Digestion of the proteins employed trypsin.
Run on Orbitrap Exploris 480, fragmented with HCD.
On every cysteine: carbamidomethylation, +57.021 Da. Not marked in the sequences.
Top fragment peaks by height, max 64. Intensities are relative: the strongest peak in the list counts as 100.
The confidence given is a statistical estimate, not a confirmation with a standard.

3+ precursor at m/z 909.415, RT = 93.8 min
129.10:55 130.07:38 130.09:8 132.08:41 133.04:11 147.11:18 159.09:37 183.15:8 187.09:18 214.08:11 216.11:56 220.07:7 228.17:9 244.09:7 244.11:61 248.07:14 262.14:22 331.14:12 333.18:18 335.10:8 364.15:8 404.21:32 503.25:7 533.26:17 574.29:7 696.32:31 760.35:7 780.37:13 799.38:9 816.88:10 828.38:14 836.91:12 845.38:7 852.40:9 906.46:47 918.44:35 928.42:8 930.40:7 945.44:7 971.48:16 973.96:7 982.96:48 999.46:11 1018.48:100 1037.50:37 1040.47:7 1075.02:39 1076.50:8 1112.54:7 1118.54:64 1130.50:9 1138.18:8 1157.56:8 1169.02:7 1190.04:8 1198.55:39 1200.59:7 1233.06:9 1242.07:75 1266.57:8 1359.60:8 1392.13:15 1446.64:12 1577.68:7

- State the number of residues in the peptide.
  Length: 23 residues.

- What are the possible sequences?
  GWSCSLAEYIRHNDMPIYEAADK (confidence 0.99)

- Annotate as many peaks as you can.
  147.11 (y1); 262.14 (y2); 333.18 (y3); 404.21 (y4); 533.26 (y5); 696.32 (y6); 906.46 (y8); 1037.50 (y9); 1266.57 (y11); 780.37 (y13^2); 836.91 (y14^2); 918.44 (y15^2); 982.96 (y16^2); 1018.48 (y17^2); 1075.02 (y18^2); 1118.54 (y19^2); 1198.55 (y20^2); 1242.07 (y21^2); 828.38 (y21^3); 244.11 (b2); 331.14 (b3); 845.38 (b14^2); 1233.06 (b21^2); 129.10 (y1-18); 130.09 (y1-17); 973.96 (y16-18^2); 1190.04 (y20-17^2); 216.11 (a2); 220.07 (internal SC-28); 248.07 (internal SC); 335.10 (internal SCS); 364.15 (internal AEY); 503.25 (internal PIYE); 574.29 (internal PIYEA); 133.04 (immonium C(cam)); 159.09 (immonium W)